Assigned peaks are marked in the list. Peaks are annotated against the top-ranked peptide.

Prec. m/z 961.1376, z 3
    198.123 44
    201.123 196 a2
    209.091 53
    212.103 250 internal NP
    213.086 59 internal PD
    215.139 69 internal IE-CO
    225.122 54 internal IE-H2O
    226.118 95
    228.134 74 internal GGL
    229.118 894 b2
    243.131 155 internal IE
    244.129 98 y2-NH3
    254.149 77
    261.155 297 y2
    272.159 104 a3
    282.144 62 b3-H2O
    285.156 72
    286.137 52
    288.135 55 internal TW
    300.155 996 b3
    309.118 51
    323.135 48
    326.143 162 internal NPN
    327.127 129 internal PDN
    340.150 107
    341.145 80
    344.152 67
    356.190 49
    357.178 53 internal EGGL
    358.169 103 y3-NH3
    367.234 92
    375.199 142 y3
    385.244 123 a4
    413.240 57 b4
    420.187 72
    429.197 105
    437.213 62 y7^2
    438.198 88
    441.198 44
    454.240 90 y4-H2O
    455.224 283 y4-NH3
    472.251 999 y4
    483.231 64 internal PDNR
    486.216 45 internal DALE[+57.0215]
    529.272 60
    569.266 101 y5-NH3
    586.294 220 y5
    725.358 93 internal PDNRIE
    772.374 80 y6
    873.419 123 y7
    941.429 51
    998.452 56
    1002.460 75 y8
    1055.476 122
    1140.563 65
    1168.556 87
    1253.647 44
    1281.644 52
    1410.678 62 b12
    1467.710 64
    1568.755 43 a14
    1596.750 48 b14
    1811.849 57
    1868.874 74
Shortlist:
- LDALE[+57.0215]PDNRIESEGGLIETWNPNNK 25%
- LDALEPDNRIE[+57.0215]SEGGLIETWNPNNK 25%
- LDALEPD[+57.0215]NRIESEGGLIETWNPNNK 15%
- another sequence or form 35%
Localization is not certain.
Observed mass: 2880.391 Da

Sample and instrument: The proteins were cleaved with trypsin. The fragmentation method was HCD.